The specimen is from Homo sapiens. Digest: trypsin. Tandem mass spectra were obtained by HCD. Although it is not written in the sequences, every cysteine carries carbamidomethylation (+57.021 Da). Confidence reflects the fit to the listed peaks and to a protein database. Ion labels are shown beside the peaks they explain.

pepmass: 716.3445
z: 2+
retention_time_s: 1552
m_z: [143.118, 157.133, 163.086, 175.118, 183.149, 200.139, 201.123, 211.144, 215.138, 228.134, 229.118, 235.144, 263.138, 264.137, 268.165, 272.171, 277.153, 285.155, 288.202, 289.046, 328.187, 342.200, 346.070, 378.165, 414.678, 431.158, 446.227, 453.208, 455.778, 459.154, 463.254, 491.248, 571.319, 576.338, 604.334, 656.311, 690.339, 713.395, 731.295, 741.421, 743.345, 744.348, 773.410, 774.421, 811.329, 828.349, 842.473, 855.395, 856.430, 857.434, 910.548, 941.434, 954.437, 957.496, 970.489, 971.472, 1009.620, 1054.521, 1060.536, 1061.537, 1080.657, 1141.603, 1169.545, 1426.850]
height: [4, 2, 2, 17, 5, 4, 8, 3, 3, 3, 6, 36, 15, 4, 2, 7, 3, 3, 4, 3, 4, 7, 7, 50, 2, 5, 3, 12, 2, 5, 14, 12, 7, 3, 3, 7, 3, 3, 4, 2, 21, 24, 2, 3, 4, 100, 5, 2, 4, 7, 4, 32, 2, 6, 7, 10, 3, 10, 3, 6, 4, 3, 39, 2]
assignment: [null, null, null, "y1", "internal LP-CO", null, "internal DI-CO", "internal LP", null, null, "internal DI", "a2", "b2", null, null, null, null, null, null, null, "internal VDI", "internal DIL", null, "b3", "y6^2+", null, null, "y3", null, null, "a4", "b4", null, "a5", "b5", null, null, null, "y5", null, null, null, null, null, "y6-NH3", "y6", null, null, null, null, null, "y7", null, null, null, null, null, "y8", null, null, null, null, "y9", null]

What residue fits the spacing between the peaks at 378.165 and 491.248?
The interval measures 113.083 and matches leucine or isoleucine (L/I), residue mass 113.084.

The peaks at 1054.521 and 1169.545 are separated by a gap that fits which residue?
For a gap of 115.024, the match is aspartate (D), with residue mass 115.027.

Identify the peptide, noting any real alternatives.
YVDILPYDYN[Deamidated]R (prob. 0.99)

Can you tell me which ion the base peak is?
The peak at m/z 828.349 belongs to y6, i.e. the last 6 residues (PYDYNR), charge 1+.

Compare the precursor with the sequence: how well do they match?
A theoretical m/z of 716.3432 puts the error at +1.9 ppm.